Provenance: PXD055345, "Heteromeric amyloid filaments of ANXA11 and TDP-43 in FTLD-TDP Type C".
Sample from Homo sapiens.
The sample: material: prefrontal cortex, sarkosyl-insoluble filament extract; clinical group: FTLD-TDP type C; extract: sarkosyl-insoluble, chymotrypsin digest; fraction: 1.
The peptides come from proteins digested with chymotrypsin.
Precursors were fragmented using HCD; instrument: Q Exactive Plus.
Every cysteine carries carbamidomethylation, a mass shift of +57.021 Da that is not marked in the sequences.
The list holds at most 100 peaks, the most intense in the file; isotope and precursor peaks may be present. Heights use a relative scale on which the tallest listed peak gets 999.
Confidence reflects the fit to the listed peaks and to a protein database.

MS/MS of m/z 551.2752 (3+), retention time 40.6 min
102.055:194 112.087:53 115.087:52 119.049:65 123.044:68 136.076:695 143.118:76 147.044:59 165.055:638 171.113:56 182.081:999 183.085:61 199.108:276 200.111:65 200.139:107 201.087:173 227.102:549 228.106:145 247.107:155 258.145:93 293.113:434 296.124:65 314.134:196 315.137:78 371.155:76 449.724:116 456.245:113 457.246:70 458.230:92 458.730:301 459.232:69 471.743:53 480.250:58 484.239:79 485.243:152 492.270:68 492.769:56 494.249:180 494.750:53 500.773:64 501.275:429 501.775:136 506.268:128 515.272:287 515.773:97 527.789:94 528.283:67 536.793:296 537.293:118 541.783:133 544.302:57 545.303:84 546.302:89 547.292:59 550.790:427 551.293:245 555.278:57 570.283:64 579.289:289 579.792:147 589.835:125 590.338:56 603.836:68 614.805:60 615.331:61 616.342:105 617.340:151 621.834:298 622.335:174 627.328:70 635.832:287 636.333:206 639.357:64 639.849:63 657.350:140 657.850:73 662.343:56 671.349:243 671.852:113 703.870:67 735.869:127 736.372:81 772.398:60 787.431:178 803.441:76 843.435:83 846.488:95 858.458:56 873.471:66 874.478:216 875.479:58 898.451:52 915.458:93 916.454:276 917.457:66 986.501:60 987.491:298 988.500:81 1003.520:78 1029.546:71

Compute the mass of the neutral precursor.
The m/z less the proton mass (1.00728), all multiplied by 3, is 1650.804 Da.

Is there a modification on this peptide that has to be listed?
Yes (oxidation on M5).

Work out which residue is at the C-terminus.
Tyrosine, symbol Y.

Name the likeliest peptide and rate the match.
NLRKM[Oxidation]GAPESGLAEY (almost certain, 98%)

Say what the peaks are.
182.081 [y1], 579.289 [b11²⁺], 635.832 [b12²⁺], 671.349 [b13²⁺], 735.869 [b14²⁺], 293.113 [y2-H2O], 570.283 [b11-H2O²⁺], 662.343 [b13-H2O²⁺], 200.139 [a2], 258.145 [int SGL], 296.124 [int PES-H2O], 314.134 [int PES], 371.155 [int PESG], 484.239 [int PESGL], 555.278 [int PESGLA], 102.055 [imm E], 112.087 [imm R-NH3], 136.076 [imm Y], 183.085 [y1 13C], 315.137 [int PES 13C], 579.792 [b11²⁺ 13C], 636.333 [b12²⁺ 13C], 671.852 [b13²⁺ 13C], 736.372 [b14²⁺ 13C]

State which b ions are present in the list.
b11, b12, b13 and b14.